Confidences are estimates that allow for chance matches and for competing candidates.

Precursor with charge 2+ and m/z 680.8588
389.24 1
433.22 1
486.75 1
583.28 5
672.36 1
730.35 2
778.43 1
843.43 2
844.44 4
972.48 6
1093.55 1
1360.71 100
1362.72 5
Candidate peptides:
#1 (pyro)-QRVTDFIELEK	very likely
Modifications: cyclisation to pyroglutamate on the N-terminus; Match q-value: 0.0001; From protein: Outer membrane protein TolC (SAMN05444388_102476, A0A1M5JCZ8); Protein positions: 171-181; Stretches of unproven order: Q1-D5, L9-K11
Ions assigned:
y3: 389.24
y6: 778.43
b5: 583.28
b6: 730.35
b7: 843.43
b8: 972.48
b8++: 486.75
precursor-NH3++: 672.36
precursor: 1360.71

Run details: The biological material was derived from Flavobacterium johnsoniae. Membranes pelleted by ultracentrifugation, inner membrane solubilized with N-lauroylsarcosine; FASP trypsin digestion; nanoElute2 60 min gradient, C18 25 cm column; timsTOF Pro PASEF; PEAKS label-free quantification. Protease: trypsin. Instrument of acquisition: timsTOF Pro.